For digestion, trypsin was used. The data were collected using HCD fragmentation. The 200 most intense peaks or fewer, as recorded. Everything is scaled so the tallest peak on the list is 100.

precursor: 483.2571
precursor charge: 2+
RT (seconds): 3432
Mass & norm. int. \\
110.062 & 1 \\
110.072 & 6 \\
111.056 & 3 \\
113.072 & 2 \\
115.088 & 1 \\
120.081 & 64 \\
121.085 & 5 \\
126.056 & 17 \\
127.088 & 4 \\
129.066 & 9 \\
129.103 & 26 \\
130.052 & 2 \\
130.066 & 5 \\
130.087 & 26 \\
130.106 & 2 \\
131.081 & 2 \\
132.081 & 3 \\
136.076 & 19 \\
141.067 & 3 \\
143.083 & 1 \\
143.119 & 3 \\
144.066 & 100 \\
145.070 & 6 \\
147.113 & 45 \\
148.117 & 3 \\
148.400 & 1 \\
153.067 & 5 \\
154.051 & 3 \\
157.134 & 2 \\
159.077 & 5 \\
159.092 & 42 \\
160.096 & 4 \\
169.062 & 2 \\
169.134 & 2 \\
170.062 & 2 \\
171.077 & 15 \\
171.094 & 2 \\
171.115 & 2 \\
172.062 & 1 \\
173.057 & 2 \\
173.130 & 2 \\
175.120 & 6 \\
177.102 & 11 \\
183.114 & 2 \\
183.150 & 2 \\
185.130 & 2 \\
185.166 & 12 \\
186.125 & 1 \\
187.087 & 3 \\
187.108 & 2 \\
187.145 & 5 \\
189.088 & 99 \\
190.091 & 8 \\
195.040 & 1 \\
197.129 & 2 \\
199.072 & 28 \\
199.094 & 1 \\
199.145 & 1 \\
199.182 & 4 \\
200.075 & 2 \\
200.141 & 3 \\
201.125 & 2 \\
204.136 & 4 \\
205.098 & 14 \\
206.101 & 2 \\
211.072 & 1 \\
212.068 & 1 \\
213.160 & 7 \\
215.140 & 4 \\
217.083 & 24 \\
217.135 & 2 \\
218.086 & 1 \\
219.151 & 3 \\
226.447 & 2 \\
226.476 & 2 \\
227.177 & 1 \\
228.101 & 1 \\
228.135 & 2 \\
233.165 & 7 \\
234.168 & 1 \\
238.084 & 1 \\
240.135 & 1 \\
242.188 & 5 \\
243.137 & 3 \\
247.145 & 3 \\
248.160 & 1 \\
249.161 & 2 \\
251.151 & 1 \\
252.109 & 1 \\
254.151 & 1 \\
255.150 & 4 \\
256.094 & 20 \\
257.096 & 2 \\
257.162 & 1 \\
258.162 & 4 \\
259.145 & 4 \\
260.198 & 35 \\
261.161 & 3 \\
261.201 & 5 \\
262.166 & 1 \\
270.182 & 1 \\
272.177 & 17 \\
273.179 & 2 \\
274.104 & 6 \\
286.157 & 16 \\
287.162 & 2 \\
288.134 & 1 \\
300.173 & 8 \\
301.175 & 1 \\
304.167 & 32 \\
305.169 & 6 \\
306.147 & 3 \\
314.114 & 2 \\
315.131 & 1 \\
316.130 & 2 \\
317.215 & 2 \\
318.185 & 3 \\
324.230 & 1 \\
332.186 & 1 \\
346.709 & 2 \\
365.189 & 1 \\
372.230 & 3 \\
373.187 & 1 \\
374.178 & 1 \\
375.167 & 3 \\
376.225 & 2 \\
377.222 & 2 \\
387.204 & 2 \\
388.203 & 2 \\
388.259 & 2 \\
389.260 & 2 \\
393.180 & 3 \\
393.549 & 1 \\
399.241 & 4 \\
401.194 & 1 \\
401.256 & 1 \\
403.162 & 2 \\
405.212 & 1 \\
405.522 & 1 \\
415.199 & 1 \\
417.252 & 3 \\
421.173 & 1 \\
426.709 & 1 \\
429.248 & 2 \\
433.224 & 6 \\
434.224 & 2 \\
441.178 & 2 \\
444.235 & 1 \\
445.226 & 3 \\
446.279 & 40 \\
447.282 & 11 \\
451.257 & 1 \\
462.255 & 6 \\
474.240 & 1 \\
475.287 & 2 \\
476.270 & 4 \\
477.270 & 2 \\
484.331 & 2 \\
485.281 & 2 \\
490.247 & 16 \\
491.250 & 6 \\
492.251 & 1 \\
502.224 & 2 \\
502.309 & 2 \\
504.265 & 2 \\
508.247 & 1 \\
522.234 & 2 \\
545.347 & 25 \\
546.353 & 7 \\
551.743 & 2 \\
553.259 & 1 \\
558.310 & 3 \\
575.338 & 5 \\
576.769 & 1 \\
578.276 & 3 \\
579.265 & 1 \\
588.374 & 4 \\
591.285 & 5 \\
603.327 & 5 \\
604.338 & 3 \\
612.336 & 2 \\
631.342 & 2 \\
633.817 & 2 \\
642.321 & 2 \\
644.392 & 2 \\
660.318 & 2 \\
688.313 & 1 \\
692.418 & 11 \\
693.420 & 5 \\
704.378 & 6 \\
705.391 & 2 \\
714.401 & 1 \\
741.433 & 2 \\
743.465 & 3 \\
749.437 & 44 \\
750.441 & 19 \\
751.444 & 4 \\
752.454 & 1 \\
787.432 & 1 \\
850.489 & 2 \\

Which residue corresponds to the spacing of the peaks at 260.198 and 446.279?
The two peaks differ by 186.081; this matches tryptophan (W), residue mass 186.079.

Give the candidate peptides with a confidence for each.
DTGFVWLK
P(correct): 99%

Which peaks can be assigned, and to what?
F immonium: 120.081
F immonium isotope: 121.085
y1-H2O: 129.103
y1-NH3: 130.087
int(TG-CO): 131.081
int(TG-H2O): 141.067
y1: 147.113
y1 isotope: 148.117
int(TG): 159.077
W immonium: 159.092
W immonium isotope: 160.096
int(GF-CO): 177.102
a2: 189.088
a2 isotope: 190.091
b2-H2O: 199.072
int(GF): 205.098
int(GF) isotope: 206.101
b2: 217.083
b2 isotope: 218.086
int(FV-CO): 219.151
y2-H2O: 242.188
int(FV): 247.145
b3-H2O: 256.094
b3-H2O isotope: 257.096
int(VW-CO): 258.162
y2: 260.198
y2 isotope: 261.201
int(WL-CO): 272.177
int(WL-CO) isotope: 273.179
b3: 274.104
int(VW): 286.157
int(VW) isotope: 287.162
int(TGF-H2O): 288.134
int(WL): 300.173
int(WL) isotope: 301.175
int(GFV): 304.167
int(GFV) isotope: 305.169
int(TGF): 306.147
y5 2+: 346.709
a4: 393.180
int(VWL): 399.241
b4-H2O: 403.162
int(TGFV): 405.212
b4: 421.173
y3-NH3: 429.248
int(FVW): 433.224
int(FVW) isotope: 434.224
y3: 446.279
y3 isotope: 447.282
int(GFVW): 490.247
int(GFVW) isotope: 491.250
int(GFVW) 2nd isotope: 492.251
y4: 545.347
y4 isotope: 546.353
b6-H2O: 688.313
y5: 692.418
y5 isotope: 693.420
y6: 749.437
y6 isotope: 750.441
y6 2nd isotope: 751.444
y6 3rd isotope: 752.454
y7: 850.489

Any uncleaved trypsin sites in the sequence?
None were missed.

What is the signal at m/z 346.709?
That peak, m/z 346.709, is y5 2+: the last 5 residues (FVWLK), charge 2+.